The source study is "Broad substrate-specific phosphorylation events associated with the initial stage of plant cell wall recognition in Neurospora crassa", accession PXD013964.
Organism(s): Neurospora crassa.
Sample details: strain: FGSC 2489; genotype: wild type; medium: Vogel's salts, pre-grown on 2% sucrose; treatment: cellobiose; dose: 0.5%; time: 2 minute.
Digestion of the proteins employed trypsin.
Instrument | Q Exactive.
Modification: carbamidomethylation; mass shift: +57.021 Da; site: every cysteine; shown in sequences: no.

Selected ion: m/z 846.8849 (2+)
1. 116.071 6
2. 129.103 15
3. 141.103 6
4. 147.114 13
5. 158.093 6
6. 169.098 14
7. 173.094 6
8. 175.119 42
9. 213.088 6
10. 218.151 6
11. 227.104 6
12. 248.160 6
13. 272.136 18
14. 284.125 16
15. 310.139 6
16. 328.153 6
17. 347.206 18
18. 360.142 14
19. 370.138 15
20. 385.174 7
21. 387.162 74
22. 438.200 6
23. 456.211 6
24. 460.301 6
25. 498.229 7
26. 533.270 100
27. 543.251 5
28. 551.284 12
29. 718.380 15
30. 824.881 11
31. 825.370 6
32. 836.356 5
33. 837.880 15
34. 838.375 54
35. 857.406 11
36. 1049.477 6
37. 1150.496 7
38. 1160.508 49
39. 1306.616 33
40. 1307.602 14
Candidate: RDDGVTGGVGMDGETAR (confident, 99%)
Molecular formula: C65H109N23O28S | Error: +1.1 ppm | Cleavages seen: 8 of 16 | Protein's organism: Neurospora crassa | Observed mass: 1691.755 Da
Annotation:
533.270  y5
387.162  b3
838.375  parent-NH3(2+)
1160.508  b12
175.119  y1
1306.616  y14
272.136  b2
347.206  y3
370.138  b3-NH3
837.880  parent-H2O(2+)
857.406  b9
1150.496  y12
173.094  internal-TA
158.093  y1-NH3
1049.477  y11
543.251  b5
836.356  y8